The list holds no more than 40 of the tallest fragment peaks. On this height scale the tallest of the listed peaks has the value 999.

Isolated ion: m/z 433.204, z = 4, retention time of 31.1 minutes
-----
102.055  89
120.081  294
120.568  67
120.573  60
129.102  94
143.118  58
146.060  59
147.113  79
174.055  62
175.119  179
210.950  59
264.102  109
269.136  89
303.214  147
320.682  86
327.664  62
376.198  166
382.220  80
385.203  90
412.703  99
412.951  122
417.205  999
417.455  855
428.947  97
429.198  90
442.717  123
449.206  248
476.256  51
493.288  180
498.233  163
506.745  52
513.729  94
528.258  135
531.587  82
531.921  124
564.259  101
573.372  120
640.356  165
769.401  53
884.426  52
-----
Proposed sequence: M[+15.9949]GRIEDQDEFW[+3.9949]KR [high]
Theoretical neutral mass: 1728.7890 Da
Share of listed intensity explained: 69%
Bond coverage: 9 of 12
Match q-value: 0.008
Protein match: Condensin complex subunit dpy-26 (dpy-26, G5EGE9)
Organism: Caenorhabditis elegans
Neutral mass: 1728.787 Da
Stretches of unproven order: G2-E5
Marked peaks: 102.055 = Imm-E, 120.081 = Imm-F, 175.119 = y1, 303.214 = y2, 320.682 = y4^2, 376.198 = y5-H2O^2, 385.203 = y5^2, 417.205 = precursor-CH4SO^4, 417.455 = precursor-CH4SO^4 13C, 428.947 = precursor-NH3^4, 429.198 = precursor-NH3^4 13C, 442.717 = y6^2, 493.288 = y3, 498.233 = y7-NH3^2, 506.745 = y7^2, 528.258 = y12^3, 564.259 = y8^2, 640.356 = y4, 769.401 = y5, 884.426 = y6

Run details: This one is from Caenorhabditis elegans. Sample details: treatment: BS3 cross-linking; dose: 0.5 mM BS3; extract: in-gel trypsin digest of cross-linked bands. Proteolysis: trypsin. Measurements were performed with Orbitrap Ascend as the instrument.